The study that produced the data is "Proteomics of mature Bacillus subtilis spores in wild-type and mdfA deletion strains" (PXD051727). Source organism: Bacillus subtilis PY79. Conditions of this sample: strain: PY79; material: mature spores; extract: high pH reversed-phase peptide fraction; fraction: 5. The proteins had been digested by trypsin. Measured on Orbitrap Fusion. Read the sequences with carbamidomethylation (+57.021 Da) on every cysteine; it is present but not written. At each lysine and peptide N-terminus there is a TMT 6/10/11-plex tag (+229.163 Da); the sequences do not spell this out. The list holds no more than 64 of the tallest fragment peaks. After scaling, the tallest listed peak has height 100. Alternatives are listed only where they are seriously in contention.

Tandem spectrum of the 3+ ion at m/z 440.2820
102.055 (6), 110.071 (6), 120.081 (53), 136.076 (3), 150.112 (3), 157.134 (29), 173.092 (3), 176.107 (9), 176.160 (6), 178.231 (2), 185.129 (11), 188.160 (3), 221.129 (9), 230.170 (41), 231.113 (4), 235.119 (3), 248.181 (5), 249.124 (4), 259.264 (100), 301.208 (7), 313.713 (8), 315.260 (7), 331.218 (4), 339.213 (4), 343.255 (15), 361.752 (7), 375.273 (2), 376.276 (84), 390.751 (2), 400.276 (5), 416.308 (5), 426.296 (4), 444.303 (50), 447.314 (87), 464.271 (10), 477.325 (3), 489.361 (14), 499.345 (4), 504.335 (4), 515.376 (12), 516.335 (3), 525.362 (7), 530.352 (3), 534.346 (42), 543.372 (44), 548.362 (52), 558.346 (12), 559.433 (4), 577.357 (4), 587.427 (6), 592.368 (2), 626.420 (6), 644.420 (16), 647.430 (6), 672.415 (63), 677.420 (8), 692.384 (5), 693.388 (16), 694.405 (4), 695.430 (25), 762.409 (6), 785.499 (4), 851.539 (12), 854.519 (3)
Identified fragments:
376.276	y1+ +K
447.314	y2+ +A
534.346	y3+ +S
647.430	y4+ +L
343.255	b1+ +L
444.303	b2+ +T
543.372	b3+ +V
672.415	b4+ +E
785.499	b5+ +L
516.335	y3-H2O+
426.296	b2-H2O+
525.362	b3-H2O+
854.519	b6-H2O+
315.260	a1+
416.308	a2+
515.376	a3+
644.420	a4+
102.055	imm(E)
230.170	whole tag
Suggested sequence: LTVELSAK (prob. 0.99)
Modifications: only the fixed ones
Chemical formula: C54[13C]8H109N11[15N]2O17
Intensity explained: 50%
Cleavages seen: 7 of 7
From protein: Large ribosomal subunit protein bL9 (rplI, P37437)
Location: 75-82